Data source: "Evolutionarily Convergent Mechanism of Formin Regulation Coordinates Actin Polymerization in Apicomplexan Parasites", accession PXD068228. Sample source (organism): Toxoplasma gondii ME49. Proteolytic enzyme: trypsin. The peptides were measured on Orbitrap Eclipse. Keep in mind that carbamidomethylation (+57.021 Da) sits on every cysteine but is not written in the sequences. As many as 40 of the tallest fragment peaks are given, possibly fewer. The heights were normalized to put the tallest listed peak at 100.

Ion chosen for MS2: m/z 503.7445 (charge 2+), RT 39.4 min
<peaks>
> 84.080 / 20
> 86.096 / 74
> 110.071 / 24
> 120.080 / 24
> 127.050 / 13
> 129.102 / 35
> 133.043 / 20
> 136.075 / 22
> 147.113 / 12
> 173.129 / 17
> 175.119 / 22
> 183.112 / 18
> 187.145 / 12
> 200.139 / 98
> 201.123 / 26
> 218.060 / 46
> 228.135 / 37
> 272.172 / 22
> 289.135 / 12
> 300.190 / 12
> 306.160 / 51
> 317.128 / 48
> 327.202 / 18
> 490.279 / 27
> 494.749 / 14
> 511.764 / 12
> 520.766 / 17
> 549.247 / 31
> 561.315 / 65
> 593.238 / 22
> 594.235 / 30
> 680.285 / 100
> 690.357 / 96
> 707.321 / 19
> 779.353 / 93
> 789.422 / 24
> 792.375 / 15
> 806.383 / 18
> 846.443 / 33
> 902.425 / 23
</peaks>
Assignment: CGVEAAFPR (98%)
Mass error: +4.2 ppm
Matched intensity: 33%
Cleavages seen: 7 of 8
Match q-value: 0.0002
Protein match: Uncharacterized protein (TGME49_209280, S8FEX8)
Stretches of unproven order: A6-F7
Labelled peaks:
m/z 120.080: imm(F)
m/z 133.043: a1
m/z 175.119: y1
m/z 218.060: b2
m/z 272.172: y2
m/z 289.135: a3
m/z 317.128: b3
m/z 490.279: y4
m/z 561.315: y5
m/z 690.357: y6
m/z 789.422: y7
m/z 846.443: y8
Further peaks fit a co-eluting peptide: NLVMQDMR/2 at m/z 503.74, with b2 228.135, y2 306.160, b3 327.202, y4 549.247, y5 680.285, y6 779.353